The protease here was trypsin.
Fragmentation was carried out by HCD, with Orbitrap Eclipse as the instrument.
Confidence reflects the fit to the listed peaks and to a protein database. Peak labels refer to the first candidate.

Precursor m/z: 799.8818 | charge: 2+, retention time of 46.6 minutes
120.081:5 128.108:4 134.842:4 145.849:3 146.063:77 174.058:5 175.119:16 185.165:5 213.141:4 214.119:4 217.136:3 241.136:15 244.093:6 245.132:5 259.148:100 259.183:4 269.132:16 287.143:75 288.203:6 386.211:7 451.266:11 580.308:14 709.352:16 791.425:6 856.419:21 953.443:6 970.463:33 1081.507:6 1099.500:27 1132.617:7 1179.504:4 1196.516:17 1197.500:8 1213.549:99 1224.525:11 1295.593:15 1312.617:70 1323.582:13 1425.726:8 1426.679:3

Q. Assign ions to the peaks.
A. y1+ +R = 175.119, y2+ +L = 288.203, y3+ +Y = 451.266, y4+ +E = 580.308, y5+ +E = 709.352, y6+ +F = 856.419, y7+ +N = 970.463, y8+ +E = 1099.500, y9+ +N = 1213.549, y10+ +V = 1312.617, b1+ +[Delta:H(2)C(2)]-M[Oxidation] = 174.058, b2+ +L = 287.143, b3+ +V = 386.211, y7-NH3+ = 953.443, y9-NH3+ = 1196.516, y10-NH3+ = 1295.593, b2-H2O+ = 269.132, a1+ = 146.063, a2+ = 259.148, internal VN = 214.119, internal NE = 244.093, imm(F) = 120.081

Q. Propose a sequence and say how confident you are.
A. [Delta:H(2)C(2)]-M[Oxidation]LVNENFEEYLR
Reliability: 85%
Also possible: none found